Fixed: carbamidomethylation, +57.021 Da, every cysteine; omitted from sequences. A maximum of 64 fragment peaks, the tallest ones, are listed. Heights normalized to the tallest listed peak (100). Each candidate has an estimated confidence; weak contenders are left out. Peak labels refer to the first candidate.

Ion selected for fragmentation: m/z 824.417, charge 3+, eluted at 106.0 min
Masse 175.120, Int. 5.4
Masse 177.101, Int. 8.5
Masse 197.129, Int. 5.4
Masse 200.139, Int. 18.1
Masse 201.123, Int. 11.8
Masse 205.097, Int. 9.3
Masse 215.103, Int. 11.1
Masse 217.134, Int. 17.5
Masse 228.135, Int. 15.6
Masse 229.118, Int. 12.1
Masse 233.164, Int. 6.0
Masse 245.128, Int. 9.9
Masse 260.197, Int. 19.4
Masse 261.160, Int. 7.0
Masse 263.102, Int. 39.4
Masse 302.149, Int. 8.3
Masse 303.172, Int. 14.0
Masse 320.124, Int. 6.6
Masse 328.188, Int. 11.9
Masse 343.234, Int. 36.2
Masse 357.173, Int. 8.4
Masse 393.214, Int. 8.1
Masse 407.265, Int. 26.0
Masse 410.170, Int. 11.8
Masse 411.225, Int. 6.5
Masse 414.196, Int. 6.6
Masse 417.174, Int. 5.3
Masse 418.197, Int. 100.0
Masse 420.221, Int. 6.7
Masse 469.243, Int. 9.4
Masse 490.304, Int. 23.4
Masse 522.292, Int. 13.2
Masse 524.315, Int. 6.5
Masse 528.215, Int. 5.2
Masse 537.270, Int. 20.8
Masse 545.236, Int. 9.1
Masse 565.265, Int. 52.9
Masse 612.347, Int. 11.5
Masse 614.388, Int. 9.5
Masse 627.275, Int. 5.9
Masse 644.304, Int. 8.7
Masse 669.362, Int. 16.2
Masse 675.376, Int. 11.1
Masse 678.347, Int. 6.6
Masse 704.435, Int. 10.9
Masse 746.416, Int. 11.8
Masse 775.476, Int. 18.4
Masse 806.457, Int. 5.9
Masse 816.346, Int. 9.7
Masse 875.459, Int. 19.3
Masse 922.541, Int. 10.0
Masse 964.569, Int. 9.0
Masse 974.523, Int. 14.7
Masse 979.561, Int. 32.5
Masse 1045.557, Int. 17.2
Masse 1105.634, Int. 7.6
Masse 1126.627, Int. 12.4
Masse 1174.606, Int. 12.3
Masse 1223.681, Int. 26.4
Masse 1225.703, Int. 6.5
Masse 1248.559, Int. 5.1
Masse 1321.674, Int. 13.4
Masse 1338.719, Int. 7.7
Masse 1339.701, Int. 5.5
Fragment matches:
- a2, 200.139
- b2, 228.135
- internal PFG, 302.149
- internal GFD, 320.124
- y3, 343.234
- b3, 357.173
- b4, 414.196
- internal GFDP, 417.174
- y4, 490.304
- b5-NH3, 528.215
- b5, 545.236
- y11++, 612.347
- b6-NH3, 627.275
- b6, 644.304
- y6, 704.435
- y7, 775.476
- b8, 816.346
- y8, 922.541
- y9, 979.561
- y10, 1126.627
- y11, 1223.681
- b12, 1248.559
- y12-NH3, 1321.674
- y12, 1338.719
Suggested sequence: NLEGMVGDIGFDPFGFATIFPVK
Confidence in the match: almost certain, 99%
Mods: none
Taxon: Ectocarpus siliculosus
Precursor neutral mass: 2470.229 Da
Order not fixed by the main ion series: N1-L2, G7-D8, I9-F11, T18-I19, P21-K23

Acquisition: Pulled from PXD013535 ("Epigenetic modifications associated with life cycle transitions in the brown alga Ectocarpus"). The sample was prepared from Ectocarpus siliculosus. Experimental condition: strain: Ec32; material: histones from isolated nuclei; extract: acid-extracted histones, SDS-PAGE gel band, protease digest. Digestion was done with trypsin. Acquired on Q Exactive HF-X with HCD.